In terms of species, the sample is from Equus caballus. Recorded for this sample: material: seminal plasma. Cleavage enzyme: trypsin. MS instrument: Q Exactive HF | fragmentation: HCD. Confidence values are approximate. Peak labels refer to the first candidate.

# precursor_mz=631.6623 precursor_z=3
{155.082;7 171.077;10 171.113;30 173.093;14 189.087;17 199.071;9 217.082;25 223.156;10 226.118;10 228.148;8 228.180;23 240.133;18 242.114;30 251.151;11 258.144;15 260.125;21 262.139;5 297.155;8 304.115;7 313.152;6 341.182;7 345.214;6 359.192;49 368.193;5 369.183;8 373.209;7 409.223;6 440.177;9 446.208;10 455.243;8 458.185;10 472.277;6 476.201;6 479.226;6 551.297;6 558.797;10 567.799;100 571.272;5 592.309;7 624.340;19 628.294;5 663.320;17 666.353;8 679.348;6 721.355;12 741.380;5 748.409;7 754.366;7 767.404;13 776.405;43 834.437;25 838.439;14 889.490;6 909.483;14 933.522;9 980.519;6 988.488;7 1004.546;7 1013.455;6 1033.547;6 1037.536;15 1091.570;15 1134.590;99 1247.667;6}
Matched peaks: 155.082 -> int. PG; 171.077 -> int. ST-H2O; 171.113 -> b_2; 173.093 -> int. TA; 189.087 -> int. ST; 199.071 -> int. SE-H2O; 217.082 -> int. SE; 223.156 -> int. HI-CO; 226.118 -> int. PGA; 240.133 -> b_3-H2O; 242.114 -> int. STA-H2O; 251.151 -> int. HI; 258.144 -> b_3; 260.125 -> int. STA; 262.139 -> y_2; 297.155 -> int. PGAA; 304.115 -> int. SES; 341.182 -> y_3-H2O; 359.192 -> y_3; 368.193 -> int. PGAAA; 373.209 -> int. STAL; 455.243 -> y_9(2+); 472.277 -> y_4; 558.797 -> y_12-H2O(2+); 567.799 -> y_12(2+); 592.309 -> y_5-NH3; 624.340 -> y_13(2+); 628.294 -> b_7-H2O; 666.353 -> y_6; 741.380 -> b_8-H2O; 767.404 -> y_7; 838.439 -> y_8; 909.483 -> y_9; 980.519 -> y_10; 1037.536 -> y_11; 1134.590 -> y_12; 1247.667 -> y_13
Likeliest peptide: GLSESTALPGAAATGHIPDK (0.99)
PTMs: none | Elemental formula: C81H133N23O29 | Bond coverage: 13 of 19 | Measured neutral mass: 1891.965 Da | Order not shown by the fragments: G1-L2, E4-A7, G15-H16, D19-K20